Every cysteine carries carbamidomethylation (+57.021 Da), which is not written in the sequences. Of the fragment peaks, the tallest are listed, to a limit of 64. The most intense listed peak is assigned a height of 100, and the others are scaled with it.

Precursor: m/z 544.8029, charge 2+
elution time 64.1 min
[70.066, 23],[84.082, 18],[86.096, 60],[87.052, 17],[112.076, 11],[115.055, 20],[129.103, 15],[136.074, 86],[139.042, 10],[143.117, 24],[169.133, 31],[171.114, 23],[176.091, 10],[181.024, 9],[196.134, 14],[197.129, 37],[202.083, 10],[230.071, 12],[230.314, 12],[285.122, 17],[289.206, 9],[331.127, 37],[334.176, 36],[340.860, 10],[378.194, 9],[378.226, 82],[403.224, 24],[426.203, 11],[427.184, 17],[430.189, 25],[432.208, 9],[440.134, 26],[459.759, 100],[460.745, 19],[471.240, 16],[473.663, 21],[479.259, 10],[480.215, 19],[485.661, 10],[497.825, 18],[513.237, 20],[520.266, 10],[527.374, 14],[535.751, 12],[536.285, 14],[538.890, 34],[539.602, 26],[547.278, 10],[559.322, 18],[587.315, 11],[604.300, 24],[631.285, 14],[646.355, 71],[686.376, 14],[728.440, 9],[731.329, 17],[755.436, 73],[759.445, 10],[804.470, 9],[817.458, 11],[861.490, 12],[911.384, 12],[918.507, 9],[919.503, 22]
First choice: GIYPVGVDLR, 85%
Elemental formula: C50H81N13O14 | Error: -10.4 ppm | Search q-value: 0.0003 | Order not fixed by the main ion series: G1-I2, P4-V5, D8-R10
Fragment assignments:
70.07	Imm-P
86.10	Imm-L/I
136.07	Imm-Y
143.12	a2
169.13	int(PV-CO)
171.11	b2
197.13	int(PV)
334.18	b3
378.23	y7²⁺
403.22	y3
459.76	y8²⁺
536.29	parent-NH3²⁺
559.32	y5
587.32	b6
686.38	b7
755.44	y7
918.51	y8

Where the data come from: The material is from Haloferax mediterranei ATCC 33500. Proteolysis was carried out with trypsin. Fragmentation type: CID.